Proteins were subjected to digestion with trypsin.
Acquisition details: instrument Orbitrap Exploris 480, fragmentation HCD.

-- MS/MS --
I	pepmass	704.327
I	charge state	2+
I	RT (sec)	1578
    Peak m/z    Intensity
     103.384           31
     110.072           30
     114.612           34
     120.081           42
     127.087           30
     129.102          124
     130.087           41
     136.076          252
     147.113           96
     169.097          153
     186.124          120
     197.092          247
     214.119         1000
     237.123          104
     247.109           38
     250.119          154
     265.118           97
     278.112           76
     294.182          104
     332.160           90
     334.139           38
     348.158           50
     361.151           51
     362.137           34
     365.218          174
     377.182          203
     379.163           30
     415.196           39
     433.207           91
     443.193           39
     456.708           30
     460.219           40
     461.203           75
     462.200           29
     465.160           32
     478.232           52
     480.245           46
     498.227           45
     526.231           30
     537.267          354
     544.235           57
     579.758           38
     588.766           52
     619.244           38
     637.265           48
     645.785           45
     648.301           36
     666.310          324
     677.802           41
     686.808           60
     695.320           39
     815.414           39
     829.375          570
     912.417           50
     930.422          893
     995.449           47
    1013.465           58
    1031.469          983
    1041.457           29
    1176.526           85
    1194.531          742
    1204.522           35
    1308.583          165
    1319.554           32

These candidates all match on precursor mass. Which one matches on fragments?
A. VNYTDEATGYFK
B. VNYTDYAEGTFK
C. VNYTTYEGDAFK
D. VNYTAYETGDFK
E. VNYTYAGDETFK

Candidate C: VNYTTYEGDAFK. Compare the matched b and y ions: 9 for A, 9 for B, 14 for C, 9 for D and 9 for E.

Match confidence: near certain
Annotated peaks:
* 120.081 = F immonium
* 129.102 = y1-H2O
* 130.087 = y1-NH3
* 136.076 = Y immonium
* 147.113 = y1
* 186.124 = a2
* 197.092 = b2-NH3
* 214.119 = b2
* 237.123 = int YT-CO
* 247.109 = int YT-H2O
* 250.119 = int NY-CO
* 265.118 = int YT
* 278.112 = int NY
* 294.182 = y2
* 334.139 = int DAF
* 361.151 = int NYT-H2O
* 365.218 = y3
* 377.182 = b3
* 379.163 = int NYT
* 456.708 = y8-H2O^2
* 460.219 = b4-H2O
* 461.203 = b4-NH3
* 465.160 = int YEGD
* 478.232 = b4
* 480.245 = y4
* 537.267 = y5
* 588.766 = y10-H2O^2
* 645.785 = y11-H2O^2
* 648.301 = y6-H2O
* 666.310 = y6
* 695.320 = precursor-H2O^2
* 829.375 = y7
* 912.417 = y8-H2O
* 930.422 = y8
* 1013.465 = y9-H2O
* 1031.469 = y9
* 1176.526 = y10-H2O
* 1194.531 = y10
* 1308.583 = y11